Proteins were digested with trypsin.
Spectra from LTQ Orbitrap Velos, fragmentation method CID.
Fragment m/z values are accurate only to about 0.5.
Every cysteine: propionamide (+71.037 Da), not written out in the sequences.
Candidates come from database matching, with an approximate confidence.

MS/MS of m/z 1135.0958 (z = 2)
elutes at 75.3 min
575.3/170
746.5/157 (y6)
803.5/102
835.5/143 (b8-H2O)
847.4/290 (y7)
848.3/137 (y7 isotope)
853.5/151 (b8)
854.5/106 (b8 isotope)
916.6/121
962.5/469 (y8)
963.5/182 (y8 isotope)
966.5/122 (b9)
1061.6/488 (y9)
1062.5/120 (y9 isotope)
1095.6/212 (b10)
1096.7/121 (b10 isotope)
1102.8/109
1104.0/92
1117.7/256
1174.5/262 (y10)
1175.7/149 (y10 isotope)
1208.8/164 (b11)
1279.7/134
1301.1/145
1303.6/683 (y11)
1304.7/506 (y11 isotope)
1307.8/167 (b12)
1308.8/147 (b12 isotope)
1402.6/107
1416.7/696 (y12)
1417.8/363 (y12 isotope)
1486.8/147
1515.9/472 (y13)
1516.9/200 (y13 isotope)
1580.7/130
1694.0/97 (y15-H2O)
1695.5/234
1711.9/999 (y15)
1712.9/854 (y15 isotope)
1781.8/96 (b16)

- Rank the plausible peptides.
  LSEDLPVVIEIVDTEENLNK
Posterior probability: 99%

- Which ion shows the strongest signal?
  The ion y15 accounts for m/z 1711.9: the last 15 residues (PVVIEIVDTEENLNK), charge 1+.

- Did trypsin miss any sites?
  There are none.

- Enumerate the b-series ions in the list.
  b8, b9, b10, b11, b12 and b16.

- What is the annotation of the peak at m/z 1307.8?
  The ion observed at m/z 1307.8 is b12. It represents the first 12 residues (LSEDLPVVIEIV), charge 1+.